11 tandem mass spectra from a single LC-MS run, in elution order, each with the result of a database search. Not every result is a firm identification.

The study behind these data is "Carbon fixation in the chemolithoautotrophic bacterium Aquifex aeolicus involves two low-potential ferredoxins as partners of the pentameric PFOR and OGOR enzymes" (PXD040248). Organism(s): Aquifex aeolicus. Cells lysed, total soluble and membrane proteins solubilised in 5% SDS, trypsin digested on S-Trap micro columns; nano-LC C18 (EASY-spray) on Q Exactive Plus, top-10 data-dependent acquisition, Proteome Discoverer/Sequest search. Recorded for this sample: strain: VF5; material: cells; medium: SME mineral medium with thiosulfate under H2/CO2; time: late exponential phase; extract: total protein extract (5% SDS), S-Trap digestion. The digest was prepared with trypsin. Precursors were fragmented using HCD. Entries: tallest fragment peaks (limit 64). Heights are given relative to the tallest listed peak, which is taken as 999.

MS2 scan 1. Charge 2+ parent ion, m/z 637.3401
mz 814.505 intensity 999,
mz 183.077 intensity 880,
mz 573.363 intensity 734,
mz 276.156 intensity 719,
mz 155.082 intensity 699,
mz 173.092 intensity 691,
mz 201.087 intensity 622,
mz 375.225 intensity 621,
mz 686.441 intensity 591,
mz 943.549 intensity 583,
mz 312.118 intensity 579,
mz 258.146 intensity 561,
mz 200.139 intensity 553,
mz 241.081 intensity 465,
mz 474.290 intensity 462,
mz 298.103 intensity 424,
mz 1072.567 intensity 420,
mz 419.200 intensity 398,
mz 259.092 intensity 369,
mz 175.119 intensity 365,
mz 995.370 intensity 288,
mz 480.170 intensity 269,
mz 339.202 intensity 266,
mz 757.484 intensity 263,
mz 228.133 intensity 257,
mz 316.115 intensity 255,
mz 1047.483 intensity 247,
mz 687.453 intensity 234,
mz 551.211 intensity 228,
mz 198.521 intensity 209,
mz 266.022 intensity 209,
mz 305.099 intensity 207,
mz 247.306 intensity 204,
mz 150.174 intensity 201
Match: EAEEGAIVVVEK selected as M+1
Match probability: 0.99
Interpreted peaks:
173.092 a2
183.077 b2-H2O
201.087 b2
241.081 internal EE-H2O
258.146 y2-H2O
259.092 internal EE
276.156 y2
298.103 internal EEG-H2O
312.118 b3-H2O
316.115 internal EEG
375.225 y3
474.290 y4
573.363 y5
686.441 y6
757.484 y7
814.505 y8
943.549 y9

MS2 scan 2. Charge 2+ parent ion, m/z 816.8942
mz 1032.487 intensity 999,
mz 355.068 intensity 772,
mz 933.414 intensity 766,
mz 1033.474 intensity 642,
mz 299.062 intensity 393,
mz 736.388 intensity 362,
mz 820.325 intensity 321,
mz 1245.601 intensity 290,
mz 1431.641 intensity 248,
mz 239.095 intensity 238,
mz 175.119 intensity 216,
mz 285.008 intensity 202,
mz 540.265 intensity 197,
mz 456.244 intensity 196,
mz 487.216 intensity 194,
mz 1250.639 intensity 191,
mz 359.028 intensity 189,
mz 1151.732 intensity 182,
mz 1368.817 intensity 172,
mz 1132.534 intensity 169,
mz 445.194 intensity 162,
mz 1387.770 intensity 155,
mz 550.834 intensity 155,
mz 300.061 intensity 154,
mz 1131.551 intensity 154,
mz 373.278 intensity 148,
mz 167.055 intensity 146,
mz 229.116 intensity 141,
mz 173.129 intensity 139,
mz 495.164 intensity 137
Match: ISGENVVLEEEEER selected as M+1
Match probability: 0.99
Interpreted peaks:
173.129 a2
175.119 y1
820.325 y6
933.414 y7
1032.487 y8
1131.551 y9
1245.601 y10
1431.641 y12

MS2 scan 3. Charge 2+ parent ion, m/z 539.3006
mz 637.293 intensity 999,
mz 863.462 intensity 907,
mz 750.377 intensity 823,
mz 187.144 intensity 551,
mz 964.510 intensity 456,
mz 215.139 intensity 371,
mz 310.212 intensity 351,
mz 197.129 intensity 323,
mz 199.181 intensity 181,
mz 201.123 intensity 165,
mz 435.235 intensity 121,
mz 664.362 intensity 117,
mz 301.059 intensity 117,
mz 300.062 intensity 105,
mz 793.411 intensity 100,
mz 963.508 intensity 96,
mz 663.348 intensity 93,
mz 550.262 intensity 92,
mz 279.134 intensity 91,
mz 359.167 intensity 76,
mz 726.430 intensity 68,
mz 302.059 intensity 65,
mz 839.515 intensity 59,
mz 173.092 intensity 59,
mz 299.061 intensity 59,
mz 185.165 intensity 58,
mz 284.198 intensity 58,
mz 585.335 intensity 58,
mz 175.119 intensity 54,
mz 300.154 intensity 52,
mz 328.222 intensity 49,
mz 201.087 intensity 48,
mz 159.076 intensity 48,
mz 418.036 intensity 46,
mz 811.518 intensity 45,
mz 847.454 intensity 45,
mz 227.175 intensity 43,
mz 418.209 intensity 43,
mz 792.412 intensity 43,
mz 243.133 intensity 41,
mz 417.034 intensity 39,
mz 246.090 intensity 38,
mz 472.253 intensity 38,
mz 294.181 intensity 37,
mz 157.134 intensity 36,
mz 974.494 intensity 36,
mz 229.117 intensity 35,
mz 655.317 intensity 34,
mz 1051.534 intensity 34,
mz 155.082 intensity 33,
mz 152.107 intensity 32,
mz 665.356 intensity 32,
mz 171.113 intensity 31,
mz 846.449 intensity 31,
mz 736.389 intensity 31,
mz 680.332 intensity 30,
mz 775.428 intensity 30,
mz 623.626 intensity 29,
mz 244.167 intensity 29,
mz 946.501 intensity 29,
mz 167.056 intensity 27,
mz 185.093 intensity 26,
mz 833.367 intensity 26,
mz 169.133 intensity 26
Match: ITLISDRPY
Match probability: 0.99
Interpreted peaks:
187.144 a2
197.129 b2-H2O
199.181 internal LI-CO
201.123 internal IS
215.139 b2
227.175 internal LI
279.134 y2
310.212 b3-H2O
328.222 b3
359.167 internal SDR
418.209 y3-NH3
435.235 y3
472.253 internal ISDR
550.262 y4
637.293 y5
750.377 y6
863.462 y7
946.501 y8-H2O
964.510 y8

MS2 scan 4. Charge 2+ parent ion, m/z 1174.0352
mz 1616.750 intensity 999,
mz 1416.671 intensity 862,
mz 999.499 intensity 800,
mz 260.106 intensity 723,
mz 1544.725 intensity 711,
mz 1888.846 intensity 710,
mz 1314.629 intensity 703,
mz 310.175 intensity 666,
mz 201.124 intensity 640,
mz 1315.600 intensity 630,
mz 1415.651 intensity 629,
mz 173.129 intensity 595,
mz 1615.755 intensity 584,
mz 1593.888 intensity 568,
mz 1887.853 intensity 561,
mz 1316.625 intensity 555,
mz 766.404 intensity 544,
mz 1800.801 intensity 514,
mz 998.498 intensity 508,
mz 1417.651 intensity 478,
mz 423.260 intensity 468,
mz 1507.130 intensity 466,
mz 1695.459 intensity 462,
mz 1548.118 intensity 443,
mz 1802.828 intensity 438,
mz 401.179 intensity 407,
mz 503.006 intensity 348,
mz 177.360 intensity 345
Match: SLMQSGQAETGMQTMNQTLYK
Match probability: 0.99
Interpreted peaks:
173.129 a2
201.124 b2
260.106 internal MQ
310.175 y2
401.179 internal QSGQ
423.260 y3
766.404 y6
998.498 y8
1314.629 y11
1415.651 y12
1544.725 y13
1615.755 y14
1616.750 y14 iso1
1800.801 y16
1887.853 y17
1888.846 y17 iso1

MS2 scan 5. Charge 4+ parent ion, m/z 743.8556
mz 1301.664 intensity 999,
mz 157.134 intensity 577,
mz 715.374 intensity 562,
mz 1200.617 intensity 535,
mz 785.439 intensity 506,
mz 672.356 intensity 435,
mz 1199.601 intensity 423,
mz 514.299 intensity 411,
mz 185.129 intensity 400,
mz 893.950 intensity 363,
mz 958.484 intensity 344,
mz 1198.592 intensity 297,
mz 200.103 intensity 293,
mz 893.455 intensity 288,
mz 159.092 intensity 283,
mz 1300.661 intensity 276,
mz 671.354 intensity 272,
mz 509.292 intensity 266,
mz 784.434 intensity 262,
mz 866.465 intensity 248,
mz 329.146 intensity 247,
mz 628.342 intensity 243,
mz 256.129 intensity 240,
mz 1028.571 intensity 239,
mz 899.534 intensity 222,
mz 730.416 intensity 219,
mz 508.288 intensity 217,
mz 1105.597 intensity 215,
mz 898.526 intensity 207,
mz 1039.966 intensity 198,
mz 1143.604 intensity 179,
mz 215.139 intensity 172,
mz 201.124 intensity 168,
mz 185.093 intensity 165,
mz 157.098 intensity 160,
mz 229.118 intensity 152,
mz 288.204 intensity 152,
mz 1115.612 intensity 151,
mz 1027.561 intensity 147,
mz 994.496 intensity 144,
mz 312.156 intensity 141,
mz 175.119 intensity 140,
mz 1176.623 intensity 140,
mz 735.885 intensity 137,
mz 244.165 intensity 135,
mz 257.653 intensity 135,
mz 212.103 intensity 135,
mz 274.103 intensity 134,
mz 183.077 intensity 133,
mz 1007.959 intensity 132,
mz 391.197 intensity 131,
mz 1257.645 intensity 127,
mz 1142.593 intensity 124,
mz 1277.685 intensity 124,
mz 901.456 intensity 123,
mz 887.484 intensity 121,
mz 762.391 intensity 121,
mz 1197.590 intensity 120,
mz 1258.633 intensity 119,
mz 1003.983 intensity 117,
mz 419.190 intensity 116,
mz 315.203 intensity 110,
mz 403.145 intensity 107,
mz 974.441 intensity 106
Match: SPAYFTILPEMHHNEVM[Oxidation]GWSNPELR selected as M+1
Match probability: 0.60
Other candidates: SPAYFTILPEM[Oxidation]HHNEVMGWSNPELR selected as M+1 - 0.25
Interpreted peaks for the first candidate:
157.098 a2
159.092 imm(W)
175.119 y1
185.093 b2
256.129 b3
257.653 y4++
288.204 y2
391.197 a4
419.190 b4
514.299 y4
628.342 y5
715.374 y6
901.456 y7
958.484 y8
1007.959 y17-CH4SO++
1039.966 y17++

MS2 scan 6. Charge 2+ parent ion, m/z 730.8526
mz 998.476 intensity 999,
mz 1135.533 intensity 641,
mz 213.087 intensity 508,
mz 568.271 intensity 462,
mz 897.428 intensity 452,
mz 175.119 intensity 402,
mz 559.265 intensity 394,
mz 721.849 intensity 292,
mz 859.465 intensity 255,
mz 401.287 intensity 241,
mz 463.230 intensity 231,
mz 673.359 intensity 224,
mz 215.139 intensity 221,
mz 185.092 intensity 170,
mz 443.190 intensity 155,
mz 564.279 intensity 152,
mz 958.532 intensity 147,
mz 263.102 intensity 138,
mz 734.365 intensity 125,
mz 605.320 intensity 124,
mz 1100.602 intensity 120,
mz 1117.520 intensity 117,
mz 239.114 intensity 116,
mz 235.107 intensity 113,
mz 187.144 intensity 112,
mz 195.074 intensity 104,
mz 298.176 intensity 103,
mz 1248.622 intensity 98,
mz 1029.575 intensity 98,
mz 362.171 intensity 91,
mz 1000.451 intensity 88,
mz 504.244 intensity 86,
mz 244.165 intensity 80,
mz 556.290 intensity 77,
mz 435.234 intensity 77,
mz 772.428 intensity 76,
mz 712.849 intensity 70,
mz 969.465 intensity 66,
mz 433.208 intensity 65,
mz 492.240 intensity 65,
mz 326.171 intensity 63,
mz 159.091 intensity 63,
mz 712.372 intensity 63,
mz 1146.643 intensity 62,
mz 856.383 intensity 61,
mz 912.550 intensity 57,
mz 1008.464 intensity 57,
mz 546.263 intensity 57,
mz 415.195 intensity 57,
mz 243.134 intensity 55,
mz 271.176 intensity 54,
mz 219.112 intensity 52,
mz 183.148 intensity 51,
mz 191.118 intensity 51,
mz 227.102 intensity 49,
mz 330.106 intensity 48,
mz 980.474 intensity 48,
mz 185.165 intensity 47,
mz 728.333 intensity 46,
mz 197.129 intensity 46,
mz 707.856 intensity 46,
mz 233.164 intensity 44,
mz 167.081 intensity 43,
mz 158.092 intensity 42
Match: [Formyl]-SPIHTYELWMR
Match probability: 0.85
Interpreted peaks:
158.092 y1-NH3
159.091 imm(W)
175.119 y1
185.092 a2
195.074 b2-H2O
213.087 b2
215.139 internal EL-CO
239.114 internal HT
243.134 internal EL
298.176 a3
326.171 b3
435.234 a4
463.230 b4
492.240 y3
546.263 b5-H2O
559.265 y8-H2O++
564.279 b5
568.271 y8++
605.320 y4
721.849 parent-H2O++
734.365 y5
856.383 b7
897.428 y6
969.465 b8
980.474 y7-H2O
998.476 y7
1117.520 y8-H2O
1135.533 y8
1248.622 y9

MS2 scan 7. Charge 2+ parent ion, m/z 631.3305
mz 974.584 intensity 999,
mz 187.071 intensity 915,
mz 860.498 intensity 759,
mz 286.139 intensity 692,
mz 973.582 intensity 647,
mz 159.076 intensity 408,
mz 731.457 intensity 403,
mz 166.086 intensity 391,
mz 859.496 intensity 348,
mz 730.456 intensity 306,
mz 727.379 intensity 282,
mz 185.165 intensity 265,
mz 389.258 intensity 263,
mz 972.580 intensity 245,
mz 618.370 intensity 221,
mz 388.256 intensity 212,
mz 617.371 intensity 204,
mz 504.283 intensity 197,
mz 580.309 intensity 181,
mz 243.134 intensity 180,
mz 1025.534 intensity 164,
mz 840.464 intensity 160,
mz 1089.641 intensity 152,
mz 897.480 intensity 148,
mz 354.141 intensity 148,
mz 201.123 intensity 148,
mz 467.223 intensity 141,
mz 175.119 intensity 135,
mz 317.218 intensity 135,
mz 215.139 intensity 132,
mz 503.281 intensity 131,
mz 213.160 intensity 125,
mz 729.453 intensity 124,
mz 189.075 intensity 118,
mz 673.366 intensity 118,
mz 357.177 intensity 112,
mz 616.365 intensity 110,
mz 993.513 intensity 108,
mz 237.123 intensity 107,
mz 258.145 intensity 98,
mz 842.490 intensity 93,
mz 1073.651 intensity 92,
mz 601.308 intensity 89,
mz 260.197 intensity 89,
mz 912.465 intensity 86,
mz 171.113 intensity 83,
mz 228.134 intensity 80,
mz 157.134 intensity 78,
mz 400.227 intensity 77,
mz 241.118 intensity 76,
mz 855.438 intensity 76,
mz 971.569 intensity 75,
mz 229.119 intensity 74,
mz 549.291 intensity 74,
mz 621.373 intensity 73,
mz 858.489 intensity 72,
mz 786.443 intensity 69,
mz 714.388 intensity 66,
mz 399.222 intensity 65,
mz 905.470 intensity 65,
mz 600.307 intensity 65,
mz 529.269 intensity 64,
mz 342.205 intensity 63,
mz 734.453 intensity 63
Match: TDHILFIGAGAF
Match probability: 0.90
Interpreted peaks:
166.086 y1
237.123 y2
354.141 b3
467.223 b4
580.309 b5
727.379 b6
840.464 b7
897.480 b8
1025.534 b10

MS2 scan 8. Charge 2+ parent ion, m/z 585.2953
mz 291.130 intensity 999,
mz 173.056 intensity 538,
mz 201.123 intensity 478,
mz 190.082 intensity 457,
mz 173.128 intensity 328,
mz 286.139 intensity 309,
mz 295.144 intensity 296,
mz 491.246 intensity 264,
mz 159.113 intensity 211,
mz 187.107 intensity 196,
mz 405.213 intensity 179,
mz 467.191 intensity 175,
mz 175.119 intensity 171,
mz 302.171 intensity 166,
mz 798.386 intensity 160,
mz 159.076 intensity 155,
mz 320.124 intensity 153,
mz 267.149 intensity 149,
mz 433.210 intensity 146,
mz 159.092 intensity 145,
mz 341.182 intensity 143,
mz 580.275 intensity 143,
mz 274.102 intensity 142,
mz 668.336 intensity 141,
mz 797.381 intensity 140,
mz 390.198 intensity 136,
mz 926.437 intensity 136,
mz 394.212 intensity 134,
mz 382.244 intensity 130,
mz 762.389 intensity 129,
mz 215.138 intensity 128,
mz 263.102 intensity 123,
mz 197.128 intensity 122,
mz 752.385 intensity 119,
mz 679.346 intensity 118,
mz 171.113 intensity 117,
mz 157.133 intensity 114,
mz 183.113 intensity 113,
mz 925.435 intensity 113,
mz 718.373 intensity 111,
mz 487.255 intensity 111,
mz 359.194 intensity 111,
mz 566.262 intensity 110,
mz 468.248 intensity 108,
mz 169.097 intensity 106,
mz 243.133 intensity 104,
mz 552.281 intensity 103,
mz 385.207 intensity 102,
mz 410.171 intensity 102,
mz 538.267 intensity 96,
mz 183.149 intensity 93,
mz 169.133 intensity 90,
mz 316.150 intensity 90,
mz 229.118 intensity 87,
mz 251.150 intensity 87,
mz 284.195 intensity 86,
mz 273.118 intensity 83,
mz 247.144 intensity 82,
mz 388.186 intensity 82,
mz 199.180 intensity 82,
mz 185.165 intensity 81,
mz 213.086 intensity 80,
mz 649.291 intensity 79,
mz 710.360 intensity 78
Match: LGDFFVTVTGN
Match probability: 0.99
Interpreted peaks:
171.113 b2
173.056 y2-NH3
190.082 y2
273.118 y3-H2O
274.102 y3-NH3
286.139 b3
291.130 y3
302.171 internal TVT
320.124 internal GDF
359.194 internal TVTG
390.198 y4
394.212 internal FFV
405.213 a4
410.171 internal DFF
433.210 b4
467.191 internal GDFF
491.246 y5
552.281 a5
580.275 b5
679.346 b6

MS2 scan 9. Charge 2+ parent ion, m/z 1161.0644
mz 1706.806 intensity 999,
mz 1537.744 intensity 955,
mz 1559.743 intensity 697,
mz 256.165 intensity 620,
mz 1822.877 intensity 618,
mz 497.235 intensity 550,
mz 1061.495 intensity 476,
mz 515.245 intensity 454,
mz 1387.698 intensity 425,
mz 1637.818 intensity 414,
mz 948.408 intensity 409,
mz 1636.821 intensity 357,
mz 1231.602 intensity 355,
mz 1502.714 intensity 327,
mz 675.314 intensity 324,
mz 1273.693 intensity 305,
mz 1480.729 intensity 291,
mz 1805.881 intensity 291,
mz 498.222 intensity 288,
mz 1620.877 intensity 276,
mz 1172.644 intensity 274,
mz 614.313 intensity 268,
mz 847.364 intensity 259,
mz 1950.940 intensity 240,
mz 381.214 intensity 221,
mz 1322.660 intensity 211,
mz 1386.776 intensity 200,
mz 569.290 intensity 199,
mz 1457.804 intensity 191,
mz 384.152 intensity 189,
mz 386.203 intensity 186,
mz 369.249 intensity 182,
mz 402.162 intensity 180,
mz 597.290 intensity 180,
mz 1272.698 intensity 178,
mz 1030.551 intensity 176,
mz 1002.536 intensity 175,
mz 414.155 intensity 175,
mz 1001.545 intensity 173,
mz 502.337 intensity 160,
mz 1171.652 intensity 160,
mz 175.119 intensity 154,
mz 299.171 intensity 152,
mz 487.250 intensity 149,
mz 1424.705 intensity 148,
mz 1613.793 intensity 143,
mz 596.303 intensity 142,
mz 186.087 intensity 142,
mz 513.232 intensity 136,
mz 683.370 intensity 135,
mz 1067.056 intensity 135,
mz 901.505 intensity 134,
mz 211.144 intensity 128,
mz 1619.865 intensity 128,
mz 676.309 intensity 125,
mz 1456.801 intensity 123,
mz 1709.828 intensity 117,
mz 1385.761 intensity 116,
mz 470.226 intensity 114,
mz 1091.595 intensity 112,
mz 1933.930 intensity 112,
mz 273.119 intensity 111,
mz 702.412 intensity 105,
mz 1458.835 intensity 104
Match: ESANLVFGN[Deamidated]GVAVLTGDYMYAK selected as M+1
Match probability: 0.90
Interpreted peaks:
186.087 internal AN
273.119 internal SAN
299.171 internal ANL
381.214 y3
384.152 b4-H2O
386.203 internal SANL
402.162 b4
487.250 a5
497.235 b5-H2O
498.222 b5-NH3
515.245 b5
596.303 b6-H2O
597.290 b6-NH3
614.313 b6
675.314 y5
847.364 y7
948.408 y8
1061.495 y9
1231.602 y11
1387.698 y13
1502.714 y14
1559.743 y15
1706.806 y16
1805.881 y17

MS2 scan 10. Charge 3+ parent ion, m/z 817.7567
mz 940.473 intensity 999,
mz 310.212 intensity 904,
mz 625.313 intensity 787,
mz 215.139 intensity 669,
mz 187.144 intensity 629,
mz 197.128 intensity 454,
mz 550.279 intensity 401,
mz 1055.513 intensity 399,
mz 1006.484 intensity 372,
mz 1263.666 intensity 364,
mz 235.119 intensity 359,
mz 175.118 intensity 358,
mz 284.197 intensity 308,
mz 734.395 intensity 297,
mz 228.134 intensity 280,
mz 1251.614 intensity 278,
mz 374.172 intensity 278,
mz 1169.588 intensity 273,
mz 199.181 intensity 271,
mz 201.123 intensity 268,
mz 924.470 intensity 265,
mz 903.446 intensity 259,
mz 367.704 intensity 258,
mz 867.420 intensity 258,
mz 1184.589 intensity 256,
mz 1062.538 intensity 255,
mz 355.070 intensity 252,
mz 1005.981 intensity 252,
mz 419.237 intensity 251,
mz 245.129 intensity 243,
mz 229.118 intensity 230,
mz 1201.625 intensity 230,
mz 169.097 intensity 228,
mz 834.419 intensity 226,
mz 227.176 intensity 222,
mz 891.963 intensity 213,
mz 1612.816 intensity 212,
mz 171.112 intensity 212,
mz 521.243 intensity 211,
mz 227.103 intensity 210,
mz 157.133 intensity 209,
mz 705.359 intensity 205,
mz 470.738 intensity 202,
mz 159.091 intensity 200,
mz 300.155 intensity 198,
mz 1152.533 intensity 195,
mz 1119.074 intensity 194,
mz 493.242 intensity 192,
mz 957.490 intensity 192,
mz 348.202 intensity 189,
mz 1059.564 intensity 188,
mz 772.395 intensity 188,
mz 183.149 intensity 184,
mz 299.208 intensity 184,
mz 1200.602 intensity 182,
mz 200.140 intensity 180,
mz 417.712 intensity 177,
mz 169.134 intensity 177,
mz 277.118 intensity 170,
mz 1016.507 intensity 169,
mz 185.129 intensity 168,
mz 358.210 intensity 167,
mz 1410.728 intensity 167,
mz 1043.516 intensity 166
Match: ITLISDRPYFGFTPAFPHLAMG
Match probability: 0.90
Interpreted peaks:
187.144 a2
197.128 b2-H2O
215.139 b2
310.212 b3-H2O
348.202 internal PHL
419.237 internal PHLA
470.738 y9++
550.279 internal PAFPH
625.313 y6
772.395 y7
940.473 y9
1005.981 y18++
1006.484 y18++ iso1
1059.564 b9
1062.538 y19++
1119.074 y20++
1169.588 y21++
1263.666 b11
1410.728 b12

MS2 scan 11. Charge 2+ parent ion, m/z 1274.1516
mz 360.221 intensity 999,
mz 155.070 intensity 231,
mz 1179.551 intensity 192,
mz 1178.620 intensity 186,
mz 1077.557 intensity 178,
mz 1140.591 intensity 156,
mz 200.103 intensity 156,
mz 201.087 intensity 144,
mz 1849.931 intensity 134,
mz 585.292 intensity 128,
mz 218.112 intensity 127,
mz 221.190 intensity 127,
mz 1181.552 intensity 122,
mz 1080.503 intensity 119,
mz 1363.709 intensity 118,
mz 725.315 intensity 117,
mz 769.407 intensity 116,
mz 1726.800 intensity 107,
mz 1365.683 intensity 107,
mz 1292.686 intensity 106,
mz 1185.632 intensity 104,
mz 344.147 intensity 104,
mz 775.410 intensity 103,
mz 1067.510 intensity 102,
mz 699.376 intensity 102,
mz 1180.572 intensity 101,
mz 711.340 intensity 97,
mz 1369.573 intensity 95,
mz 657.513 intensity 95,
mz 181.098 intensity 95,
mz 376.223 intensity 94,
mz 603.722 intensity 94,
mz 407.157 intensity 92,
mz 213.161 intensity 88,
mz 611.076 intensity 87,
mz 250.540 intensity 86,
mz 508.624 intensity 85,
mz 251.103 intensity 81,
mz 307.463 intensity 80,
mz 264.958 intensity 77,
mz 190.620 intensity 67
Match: GDIDIAIAGGTEAAITPLGVAGFASMK selected as M+1
Match probability: 0.60
Interpreted peaks:
585.292 b6
711.340 y7
769.407 b8
1077.557 y11
1178.620 y12